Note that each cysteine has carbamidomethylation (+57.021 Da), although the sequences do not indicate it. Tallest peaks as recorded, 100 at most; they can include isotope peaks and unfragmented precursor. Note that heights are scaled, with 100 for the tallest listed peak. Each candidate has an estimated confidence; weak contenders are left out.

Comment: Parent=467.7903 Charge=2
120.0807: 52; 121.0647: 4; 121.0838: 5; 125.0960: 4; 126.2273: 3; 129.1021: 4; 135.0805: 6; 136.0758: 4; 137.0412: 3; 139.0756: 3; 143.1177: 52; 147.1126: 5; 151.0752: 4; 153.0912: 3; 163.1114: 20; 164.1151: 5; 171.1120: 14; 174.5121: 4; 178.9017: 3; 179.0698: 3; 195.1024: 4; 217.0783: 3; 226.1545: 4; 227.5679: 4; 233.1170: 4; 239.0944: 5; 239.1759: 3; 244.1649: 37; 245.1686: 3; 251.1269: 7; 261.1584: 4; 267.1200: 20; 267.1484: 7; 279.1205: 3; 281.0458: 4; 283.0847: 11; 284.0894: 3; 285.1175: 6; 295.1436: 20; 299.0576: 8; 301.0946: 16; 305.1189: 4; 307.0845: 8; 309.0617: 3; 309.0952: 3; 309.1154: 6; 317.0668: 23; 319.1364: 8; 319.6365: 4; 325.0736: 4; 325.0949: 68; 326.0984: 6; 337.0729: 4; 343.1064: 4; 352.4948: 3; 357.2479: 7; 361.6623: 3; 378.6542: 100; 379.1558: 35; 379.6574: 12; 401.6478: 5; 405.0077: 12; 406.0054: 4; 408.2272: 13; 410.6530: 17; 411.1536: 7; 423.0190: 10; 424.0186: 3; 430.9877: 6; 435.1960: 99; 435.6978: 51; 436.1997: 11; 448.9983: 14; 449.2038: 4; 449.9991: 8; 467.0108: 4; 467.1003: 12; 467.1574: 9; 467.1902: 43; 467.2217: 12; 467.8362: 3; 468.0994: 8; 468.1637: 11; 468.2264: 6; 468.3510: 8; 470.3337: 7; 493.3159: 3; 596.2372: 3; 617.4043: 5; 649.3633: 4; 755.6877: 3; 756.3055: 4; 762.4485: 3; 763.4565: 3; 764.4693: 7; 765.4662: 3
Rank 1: AVFFLLPK
Probability: 90%
Runners-up: none found
Modifications: none
Elemental formula: C49H75N9O9
Precursor error: -2.9 ppm
Intensity explained: 20%
Bonds covered: 6 of 7
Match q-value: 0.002
Cleavage: one end was not made by the enzyme
Stretches of unproven order: A1-V2
Fragment matches: [(120.0807, "imm(F)"), (143.1177, "a2"), (244.1649, "y2"), (171.1120, "b2"), (408.2272, "FFL internal"), (470.3337, "y4"), (357.2479, "y3"), (764.4693, "y6"), (617.4043, "y5"), (147.1126, "y1"), (121.0838, "imm(F) isotope"), (226.1545, "y2-H2O"), (129.1021, "y1-H2O"), (245.1686, "y2 isotope"), (765.4662, "y6 isotope")]

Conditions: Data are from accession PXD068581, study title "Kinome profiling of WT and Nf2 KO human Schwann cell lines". Material from Homo sapiens was analysed. Experimental condition: strain: hTERT ipn02.3 2lambda Schwann cell line; material: cultured Schwann cells; genotype: NF2 knockout; clone: NF2 knockout clone 3; medium: DMEM with 10% fetal bovine serum; extract: multiplexed kinase inhibitor bead (MIB) enrichment. Peptides were generated by digestion with trypsin. Instrument: Q Exactive HF (fragmentation by HCD).